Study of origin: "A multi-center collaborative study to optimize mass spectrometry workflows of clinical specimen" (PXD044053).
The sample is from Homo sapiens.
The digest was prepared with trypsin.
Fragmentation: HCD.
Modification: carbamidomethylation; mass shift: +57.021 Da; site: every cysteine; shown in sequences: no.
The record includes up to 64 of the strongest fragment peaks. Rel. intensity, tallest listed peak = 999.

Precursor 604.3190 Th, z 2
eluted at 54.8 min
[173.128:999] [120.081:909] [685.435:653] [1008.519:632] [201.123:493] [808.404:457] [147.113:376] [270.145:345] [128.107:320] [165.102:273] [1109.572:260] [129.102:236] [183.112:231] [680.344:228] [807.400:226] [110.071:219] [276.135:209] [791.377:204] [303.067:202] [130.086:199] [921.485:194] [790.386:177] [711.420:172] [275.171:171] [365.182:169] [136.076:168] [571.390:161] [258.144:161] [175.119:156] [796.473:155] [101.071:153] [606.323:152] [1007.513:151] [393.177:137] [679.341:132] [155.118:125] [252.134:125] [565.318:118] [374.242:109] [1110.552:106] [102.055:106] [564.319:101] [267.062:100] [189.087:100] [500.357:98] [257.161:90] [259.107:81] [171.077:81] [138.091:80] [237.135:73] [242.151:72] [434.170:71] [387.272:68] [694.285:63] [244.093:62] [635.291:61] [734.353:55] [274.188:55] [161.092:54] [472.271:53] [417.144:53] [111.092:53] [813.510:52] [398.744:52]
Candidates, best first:
#1 VTSIQDW[Trp->Kynurenin]VQK (confidence 90%)
Modifications: oxidation to kynurenine on W7 | Chemical formula: C53H86N14O18 | Theoretical neutral mass: 1206.6245 Da | Precursor mass error: -0.8 ppm | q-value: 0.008 | Protein match: Haptoglobin (HP, P00738) | Protein positions: 392-401 | Organism: Homo sapiens | Measured neutral mass: 1206.623 Da | Residues whose order the peaks leave open: V1-T2, S3-I4
Assignments:
[173.128:999] [a(2)+] [120.081:909] [n/a] [685.435:653] [n/a] [1008.519:632] [n/a] [201.123:493] [b(2)+] [808.404:457] [n/a] [147.113:376] [y(1)+] [270.145:345] [b(3)-H2O+] [128.107:320] [n/a] [165.102:273] [n/a] [1109.572:260] [n/a] [129.102:236] [y(1)-H2O+] [183.112:231] [b(2)-H2O+] [680.344:228] [n/a] [807.400:226] [y(6)+] [110.071:219] [n/a] [276.135:209] [n/a] [791.377:204] [n/a] [303.067:202] [n/a] [130.086:199] [y(1)-NH3+] [921.485:194] [n/a] [790.386:177] [n/a] [711.420:172] [n/a] [275.171:171] [y(2)+] [365.182:169] [n/a] [136.076:168] [n/a] [571.390:161] [n/a] [258.144:161] [y(2)-NH3+] [175.119:156] [n/a] [796.473:155] [n/a] [101.071:153] [immonium Q] [606.323:152] [n/a] [1007.513:151] [y(8)+] [393.177:137] [n/a] [679.341:132] [y(5)+] [155.118:125] [n/a] [252.134:125] [n/a] [565.318:118] [n/a] [374.242:109] [y(3)+] [1110.552:106] [n/a] [102.055:106] [n/a] [564.319:101] [y(4)+] [267.062:100] [n/a] [189.087:100] [n/a] [500.357:98] [n/a] [257.161:90] [y(2)-H2O+] [259.107:81] [n/a] [171.077:81] [n/a] [138.091:80] [n/a] [237.135:73] [n/a] [242.151:72] [n/a] [434.170:71] [QDW[Trp->Kynurenin] internal] [387.272:68] [n/a] [694.285:63] [n/a] [244.093:62] [n/a] [635.291:61] [n/a] [734.353:55] [n/a] [274.188:55] [n/a] [161.092:54] [n/a] [472.271:53] [n/a] [417.144:53] [n/a] [111.092:53] [n/a] [813.510:52] [n/a] [398.744:52] [n/a]